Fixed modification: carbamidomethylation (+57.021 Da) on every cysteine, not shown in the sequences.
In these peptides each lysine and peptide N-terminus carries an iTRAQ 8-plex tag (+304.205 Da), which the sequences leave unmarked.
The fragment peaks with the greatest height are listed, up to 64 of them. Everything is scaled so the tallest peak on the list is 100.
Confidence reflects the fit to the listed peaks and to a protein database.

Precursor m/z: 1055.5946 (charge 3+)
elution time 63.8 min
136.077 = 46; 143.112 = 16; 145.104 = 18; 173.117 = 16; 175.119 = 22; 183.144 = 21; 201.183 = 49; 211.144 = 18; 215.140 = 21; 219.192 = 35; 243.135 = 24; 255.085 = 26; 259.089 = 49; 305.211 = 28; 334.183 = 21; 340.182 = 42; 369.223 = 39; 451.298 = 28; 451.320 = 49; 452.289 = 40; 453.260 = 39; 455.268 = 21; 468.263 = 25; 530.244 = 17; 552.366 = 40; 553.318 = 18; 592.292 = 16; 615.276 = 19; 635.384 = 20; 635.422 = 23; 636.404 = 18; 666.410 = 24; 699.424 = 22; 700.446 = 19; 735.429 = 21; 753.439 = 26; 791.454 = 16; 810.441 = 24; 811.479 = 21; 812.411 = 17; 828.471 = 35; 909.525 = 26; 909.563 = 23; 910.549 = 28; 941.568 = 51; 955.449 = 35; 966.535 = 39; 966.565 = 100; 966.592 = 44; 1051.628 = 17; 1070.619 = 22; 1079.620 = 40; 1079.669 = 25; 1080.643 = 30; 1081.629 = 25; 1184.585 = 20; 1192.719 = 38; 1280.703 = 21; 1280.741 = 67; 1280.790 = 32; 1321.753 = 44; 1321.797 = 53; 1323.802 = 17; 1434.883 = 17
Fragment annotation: 451.320 y1+; 552.366 y2+; 699.424 y3+; 828.471 y4+; 941.568 y5+; 1070.619 y6+; 1280.741 y8+; 452.289 b1+; 553.318 b2+; 666.410 b3+; 753.439 b4+; 909.525 b6+; 966.565 b7+; 1079.620 b8+; 1192.719 b9+; 1321.753 b10+; 735.429 b4-H2O+; 340.182 int(PLE); 136.077 imm. Y; 305.211 tag ion
Sequence: FTISGVGILEIYEGTPLEIEFTK (near certain, 99%)
Modifications: only the fixed ones | Monoisotopic mass: 3163.7518 Da | Explained intensity: 41% | Cleavages seen: 16 of 22 | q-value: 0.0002 | Source protein: Uncharacterized protein (Ahy_B05g074262, A0A444YYD4) | Position in protein: 79-101 | Stretches of unproven order: G5-V6, I11-T15, P16-L17

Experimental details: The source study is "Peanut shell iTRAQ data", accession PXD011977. Organism of origin: Arachis hypogaea. Sample details: run type: fraction series; material: shell; extract: high-pH reversed-phase peptide fraction; itraq channels: mixed treatment conditions. Digestion was done with trypsin. The peptides were measured on TripleTOF 5600.